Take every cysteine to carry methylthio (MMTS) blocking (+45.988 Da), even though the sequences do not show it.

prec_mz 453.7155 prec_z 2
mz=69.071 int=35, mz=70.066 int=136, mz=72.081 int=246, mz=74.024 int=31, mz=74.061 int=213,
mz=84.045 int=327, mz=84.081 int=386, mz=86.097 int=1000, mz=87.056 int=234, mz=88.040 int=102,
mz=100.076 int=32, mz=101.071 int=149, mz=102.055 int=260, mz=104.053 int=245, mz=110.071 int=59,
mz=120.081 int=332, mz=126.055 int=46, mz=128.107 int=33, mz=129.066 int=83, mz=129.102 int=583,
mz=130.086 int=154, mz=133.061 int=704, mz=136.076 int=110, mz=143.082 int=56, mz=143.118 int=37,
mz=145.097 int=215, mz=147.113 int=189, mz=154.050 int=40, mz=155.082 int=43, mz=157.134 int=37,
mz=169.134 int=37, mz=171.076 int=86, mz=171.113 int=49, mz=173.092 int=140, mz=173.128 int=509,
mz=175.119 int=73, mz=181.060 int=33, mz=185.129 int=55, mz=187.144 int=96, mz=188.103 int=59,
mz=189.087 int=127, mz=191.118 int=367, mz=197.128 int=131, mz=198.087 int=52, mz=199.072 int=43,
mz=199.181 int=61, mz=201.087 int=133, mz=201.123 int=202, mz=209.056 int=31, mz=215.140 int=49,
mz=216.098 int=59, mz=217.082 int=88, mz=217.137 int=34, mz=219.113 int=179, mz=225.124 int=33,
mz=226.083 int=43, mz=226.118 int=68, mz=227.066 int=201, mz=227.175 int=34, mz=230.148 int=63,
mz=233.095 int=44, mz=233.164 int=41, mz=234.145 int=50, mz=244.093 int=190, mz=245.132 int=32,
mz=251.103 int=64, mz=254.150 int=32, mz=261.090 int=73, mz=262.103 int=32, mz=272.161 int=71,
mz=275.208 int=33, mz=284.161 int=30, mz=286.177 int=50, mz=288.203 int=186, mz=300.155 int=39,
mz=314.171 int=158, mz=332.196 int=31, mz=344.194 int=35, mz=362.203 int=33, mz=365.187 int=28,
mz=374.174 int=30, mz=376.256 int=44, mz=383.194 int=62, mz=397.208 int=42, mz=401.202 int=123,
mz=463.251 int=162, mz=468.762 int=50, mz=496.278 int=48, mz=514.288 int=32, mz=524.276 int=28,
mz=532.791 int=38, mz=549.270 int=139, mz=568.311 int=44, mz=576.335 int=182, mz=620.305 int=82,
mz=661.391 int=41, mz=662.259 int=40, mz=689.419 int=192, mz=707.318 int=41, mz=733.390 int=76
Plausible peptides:
1) TVAELMEN, very strong
Modified residues: none | Elemental formula: C37H63N9O15S | Mass error: +0.0 ppm | Protein: Polyol phosphate phosphatase PYP1 (PYP1, P53981) | Residues: 234-241 | Measured neutral mass: 905.416 Da | Stretches of unproven order: T1-V2
Identified fragments: 72.081 = V immonium, 74.061 = a1, 84.045 = E-18 immonium, 86.097 = L/I immonium, 87.056 = N immonium, 102.055 = E immonium, 104.053 = M immonium, 133.061 = y1, 173.128 = a2, 201.123 = b2, 244.093 = y2-18, 254.150 = b3-18, 262.103 = y2, 272.161 = b3, 300.155 = int(VAE), 314.171 = int(AEL), 374.174 = int(ELM), 383.194 = b4-18, 401.202 = b4, 496.278 = b5-18, 514.288 = b5

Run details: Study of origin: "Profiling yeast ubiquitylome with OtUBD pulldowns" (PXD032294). The material is from Saccharomyces cerevisiae. The sample: material: whole cell lysate, affinity pulldown eluate; medium: YPD; time: mid-exponential phase. Peptides were produced with trypsin as the protease. The instrument was Q Exactive.